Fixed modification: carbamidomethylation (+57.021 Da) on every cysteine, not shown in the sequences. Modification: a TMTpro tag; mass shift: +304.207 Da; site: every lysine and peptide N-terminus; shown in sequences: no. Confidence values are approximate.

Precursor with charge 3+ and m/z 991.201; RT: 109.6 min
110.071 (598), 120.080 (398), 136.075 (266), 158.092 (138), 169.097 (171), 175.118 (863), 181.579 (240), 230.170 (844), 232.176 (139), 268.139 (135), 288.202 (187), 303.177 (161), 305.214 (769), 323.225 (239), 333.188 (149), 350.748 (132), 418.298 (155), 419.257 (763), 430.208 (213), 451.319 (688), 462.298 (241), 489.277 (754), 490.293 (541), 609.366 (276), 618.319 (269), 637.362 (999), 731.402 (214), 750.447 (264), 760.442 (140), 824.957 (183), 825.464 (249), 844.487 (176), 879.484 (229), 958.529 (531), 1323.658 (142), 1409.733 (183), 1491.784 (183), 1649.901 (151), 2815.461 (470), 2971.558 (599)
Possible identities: {"NAFLESELDEKENLLESVQR": "very high, 99%"}
Monoisotopic mass: 2970.5795 Da; Share of listed intensity explained: 58%; Backbone bonds with an ion: 14 of 19; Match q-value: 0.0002; Measured neutral mass: 2970.581 Da
Fragment assignments: Imm-F 120.08; y1-NH3 158.09; y1 175.12; y2 303.18; intact tag 305.21; b1 419.26; a2 462.30; y4 489.28; b2 490.29; a3 609.37; y5 618.32; b3 637.36; y6 731.40; b4 750.45; y10 2+ 760.44; y11 2+ 824.96; y11 2+ isotope 825.46; y7 844.49; b5 879.48; y8 958.53

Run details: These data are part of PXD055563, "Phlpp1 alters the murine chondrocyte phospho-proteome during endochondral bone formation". The biological material was derived from Mus musculus. Recorded for this sample: material: chondrocytes; extract: total protein (unenriched); fraction: 10. Proteins were proteolysed with trypsin. Mass spectrometer used: Orbitrap Fusion Lumos.